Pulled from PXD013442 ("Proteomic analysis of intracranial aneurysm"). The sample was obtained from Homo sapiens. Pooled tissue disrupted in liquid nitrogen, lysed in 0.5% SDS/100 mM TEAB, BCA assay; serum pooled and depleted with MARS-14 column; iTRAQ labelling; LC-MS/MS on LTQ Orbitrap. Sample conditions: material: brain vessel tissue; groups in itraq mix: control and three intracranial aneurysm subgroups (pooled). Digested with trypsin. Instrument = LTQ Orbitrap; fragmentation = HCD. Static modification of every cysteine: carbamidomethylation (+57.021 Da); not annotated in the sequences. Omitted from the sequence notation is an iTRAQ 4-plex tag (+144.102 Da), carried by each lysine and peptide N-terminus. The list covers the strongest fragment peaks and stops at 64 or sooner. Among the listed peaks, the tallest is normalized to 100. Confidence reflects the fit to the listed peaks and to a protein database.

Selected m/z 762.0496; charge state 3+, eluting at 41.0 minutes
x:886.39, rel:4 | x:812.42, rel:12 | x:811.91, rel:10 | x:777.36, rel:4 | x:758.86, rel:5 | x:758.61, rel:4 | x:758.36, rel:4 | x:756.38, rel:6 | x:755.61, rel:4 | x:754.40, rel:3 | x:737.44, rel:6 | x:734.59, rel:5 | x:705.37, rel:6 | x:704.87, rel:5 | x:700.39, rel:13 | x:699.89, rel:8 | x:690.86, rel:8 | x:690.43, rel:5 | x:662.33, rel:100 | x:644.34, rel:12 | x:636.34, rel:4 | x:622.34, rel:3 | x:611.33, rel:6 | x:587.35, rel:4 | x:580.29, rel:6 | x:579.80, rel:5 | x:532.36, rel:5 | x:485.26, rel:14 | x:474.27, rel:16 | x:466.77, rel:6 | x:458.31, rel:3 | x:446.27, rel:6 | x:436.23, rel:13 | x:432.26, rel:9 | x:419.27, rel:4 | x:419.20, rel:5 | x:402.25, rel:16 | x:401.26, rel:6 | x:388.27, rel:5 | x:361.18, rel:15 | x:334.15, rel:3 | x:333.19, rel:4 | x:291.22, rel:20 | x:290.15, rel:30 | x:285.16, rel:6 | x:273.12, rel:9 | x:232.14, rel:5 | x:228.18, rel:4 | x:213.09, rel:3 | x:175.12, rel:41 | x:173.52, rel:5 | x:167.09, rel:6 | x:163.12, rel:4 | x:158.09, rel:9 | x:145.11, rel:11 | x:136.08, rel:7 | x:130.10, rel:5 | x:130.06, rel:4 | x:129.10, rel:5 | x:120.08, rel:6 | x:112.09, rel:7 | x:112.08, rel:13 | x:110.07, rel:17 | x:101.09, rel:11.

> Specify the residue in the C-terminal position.
Arginine, R.

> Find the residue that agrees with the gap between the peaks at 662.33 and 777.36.
Gap 115.03: aspartate (D), residue mass 115.03.

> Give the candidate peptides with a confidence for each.
SELHCDKLHVDPENFR - 99%

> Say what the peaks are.
175.12: y1; 436.23: y3; 662.33: y5; 777.36: y6; 699.89: y10^2; 232.14: b1; 361.18: b2; 474.27: b3; 611.33: b4; 886.39: b6; 579.80: b7^2; 636.34: b8^2; 704.87: b9^2; 754.40: b10^2; 811.91: b11^2; 158.09: y1-NH3; 419.20: y3-NH3; 333.19: a2; 446.27: a3; 756.38: parent-NH3^3; 213.09: DP internal; 110.07: imm(H); 112.09: imm(R-NH3); 120.08: imm(F); 145.11: cleaved tag; 580.29: b7^2+i; 700.39: y10^2+i; 705.37: b9^2+i; 812.42: b11^2+i

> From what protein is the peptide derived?
Hemoglobin subunit delta (HBD, P02042), residues 90 to 105; number of other genes with the same peptide: 2.

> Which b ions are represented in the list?
b1, b2, b3, b4, b6, b7, b8, b9, b10 and b11.

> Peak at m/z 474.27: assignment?
m/z 474.27 is identified as b3, representing the first 3 residues (SEL), charge 1+.